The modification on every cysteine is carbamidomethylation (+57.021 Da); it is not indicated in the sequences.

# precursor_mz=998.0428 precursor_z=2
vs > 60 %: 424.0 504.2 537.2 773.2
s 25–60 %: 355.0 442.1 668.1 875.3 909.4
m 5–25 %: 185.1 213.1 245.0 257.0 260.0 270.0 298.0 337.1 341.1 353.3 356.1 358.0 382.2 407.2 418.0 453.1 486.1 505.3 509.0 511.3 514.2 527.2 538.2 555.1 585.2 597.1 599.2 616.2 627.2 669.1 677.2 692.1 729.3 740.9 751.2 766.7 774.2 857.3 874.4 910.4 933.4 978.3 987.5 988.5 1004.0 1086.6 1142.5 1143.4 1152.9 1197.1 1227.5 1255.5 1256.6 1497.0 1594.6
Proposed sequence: (pyro)-QGEGSLLQLVLTPGDPFIK
Confidence in the match: 99%
Matched intensity: 59%
Organism: Trichodesmium erythraeum
Measured neutral mass: 1994.071 Da
Order taken from the database: Q1-E3, Q8-L9, P13-D15, I18-K19
Fragment assignments: 773.2 (y7+), 537.2 (b6-H2O+), 504.2 (y4+), 424.0 (b5-H2O+), 909.4 (b9+), 442.1 (b5+), 355.0 (b4+), 668.1 (b7+), 874.4 (y8+), 260.0 (y2+), 987.5 (y9+), 337.1 (b4-H2O+), 505.3 (y4+ iso1), 910.4 (b9+ iso1), 527.2 (a6+), 298.0 (b3+), 774.2 (y7+ iso1), 555.1 (b6+), 1086.6 (y10+), 270.0 (a3+), 407.2 (y3+), 669.1 (b7+ iso1), 857.3 (y8-NH3+), 486.1 (y4-H2O+)

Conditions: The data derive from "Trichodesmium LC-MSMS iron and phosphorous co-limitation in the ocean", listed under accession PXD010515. The sample was sourced from Trichodesmium erythraeum IMS101. Recorded for this sample: strain: IMS101. Proteolysis: trypsin. Tandem mass spectra were obtained on Orbitrap Fusion. Fragments were measured at unit resolution, so match them within 0.5 m/z.